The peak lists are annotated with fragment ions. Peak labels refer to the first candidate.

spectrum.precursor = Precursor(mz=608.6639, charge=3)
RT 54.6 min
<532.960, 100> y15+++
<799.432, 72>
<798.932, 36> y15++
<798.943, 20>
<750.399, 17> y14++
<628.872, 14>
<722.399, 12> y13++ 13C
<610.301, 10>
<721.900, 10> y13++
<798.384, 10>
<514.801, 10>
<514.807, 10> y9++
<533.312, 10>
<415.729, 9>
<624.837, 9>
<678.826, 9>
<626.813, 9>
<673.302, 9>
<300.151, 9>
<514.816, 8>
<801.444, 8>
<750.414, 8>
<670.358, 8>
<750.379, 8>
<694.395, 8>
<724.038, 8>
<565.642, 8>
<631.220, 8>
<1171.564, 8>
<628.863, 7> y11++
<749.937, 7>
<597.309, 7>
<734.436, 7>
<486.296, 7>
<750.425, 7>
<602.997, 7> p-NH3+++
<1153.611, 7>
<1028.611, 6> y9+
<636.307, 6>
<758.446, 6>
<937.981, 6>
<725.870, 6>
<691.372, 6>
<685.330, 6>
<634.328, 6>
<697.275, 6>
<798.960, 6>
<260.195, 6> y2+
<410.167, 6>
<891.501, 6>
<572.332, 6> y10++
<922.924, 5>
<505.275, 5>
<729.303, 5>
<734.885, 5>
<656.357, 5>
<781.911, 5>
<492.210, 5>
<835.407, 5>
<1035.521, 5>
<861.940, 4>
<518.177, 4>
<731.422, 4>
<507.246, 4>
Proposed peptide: LNPGGELDALIREDALK
Assignment confidence: probable
Modified residues: none | Molecular formula: C79H134N22O27 | Matched intensity: 33% | Backbone bonds with an ion: 7 of 16 | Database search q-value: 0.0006 | From protein: KH and PIN-domain containing protein (NEF87_000660, A0ABY6HLX1) | Location: 101-117 | Precursor neutral mass: 1822.970 Da | Stretches of unproven order: L1-N2, G5-E6, A9-A15, L16-K17

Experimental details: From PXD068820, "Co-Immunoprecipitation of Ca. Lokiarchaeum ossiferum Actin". Sample source (organism): Candidatus Lokiarchaeum ossiferum. Sample details: material: formaldehyde-crosslinked cell lysate; treatment: IgG beads (control); extract: immunoprecipitation, on-bead digest. Proteins were cut into peptides with trypsin. MS used: timsTOF HT.